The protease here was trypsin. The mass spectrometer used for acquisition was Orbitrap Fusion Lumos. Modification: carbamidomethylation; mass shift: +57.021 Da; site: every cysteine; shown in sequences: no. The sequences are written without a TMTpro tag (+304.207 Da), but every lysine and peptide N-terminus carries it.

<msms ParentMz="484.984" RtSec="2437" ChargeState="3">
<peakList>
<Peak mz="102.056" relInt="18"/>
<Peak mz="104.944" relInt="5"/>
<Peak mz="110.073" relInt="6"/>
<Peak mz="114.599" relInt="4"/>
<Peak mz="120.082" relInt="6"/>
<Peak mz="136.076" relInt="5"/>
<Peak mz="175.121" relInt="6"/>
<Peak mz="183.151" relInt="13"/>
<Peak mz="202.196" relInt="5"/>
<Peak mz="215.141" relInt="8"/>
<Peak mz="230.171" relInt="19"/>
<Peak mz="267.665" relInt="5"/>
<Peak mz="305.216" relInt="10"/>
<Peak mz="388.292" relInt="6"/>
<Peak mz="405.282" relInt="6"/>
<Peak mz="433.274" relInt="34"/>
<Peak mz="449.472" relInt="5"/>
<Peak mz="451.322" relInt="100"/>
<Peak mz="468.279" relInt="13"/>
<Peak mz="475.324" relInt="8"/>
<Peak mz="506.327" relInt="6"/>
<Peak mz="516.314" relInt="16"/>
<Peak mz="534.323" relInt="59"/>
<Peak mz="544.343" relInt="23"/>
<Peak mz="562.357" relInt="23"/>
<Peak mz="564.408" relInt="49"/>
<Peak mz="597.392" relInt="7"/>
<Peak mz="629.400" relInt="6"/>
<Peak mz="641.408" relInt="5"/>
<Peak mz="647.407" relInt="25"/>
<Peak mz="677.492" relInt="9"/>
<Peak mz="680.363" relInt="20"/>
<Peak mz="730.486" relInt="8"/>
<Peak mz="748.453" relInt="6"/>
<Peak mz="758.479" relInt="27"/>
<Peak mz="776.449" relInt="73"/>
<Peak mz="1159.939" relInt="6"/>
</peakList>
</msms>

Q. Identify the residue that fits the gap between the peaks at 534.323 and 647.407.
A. Spacing 113.084 -> leucine or isoleucine (L/I), residue mass 113.084.

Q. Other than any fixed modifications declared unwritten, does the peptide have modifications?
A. No, there is none to report.

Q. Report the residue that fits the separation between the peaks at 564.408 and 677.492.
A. It works out to 113.084, which fits leucine or isoleucine (L/I) (residue mass 113.084).

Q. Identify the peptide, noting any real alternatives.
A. QTLEILK - high; else QTIELLK - very low

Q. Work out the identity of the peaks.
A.
* 451.322 = y_1
* 776.449 = b_4
* 534.323 = b_2
* 564.408 = y_2
* 433.274 = b_1
* 647.407 = b_3
* 102.056 = immonium E
* 516.314 = b_2-18
* 305.216 = intact tag
* 677.492 = y_3
* 215.141 = internal-TL
* 748.453 = a_4
* 506.327 = a_2
* 405.282 = a_1
* 629.400 = b_3-18

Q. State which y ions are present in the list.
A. y1, y2 and y3.

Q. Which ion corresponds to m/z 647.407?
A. m/z 647.407 is b_3: the first 3 residues (QTL), charge 1+.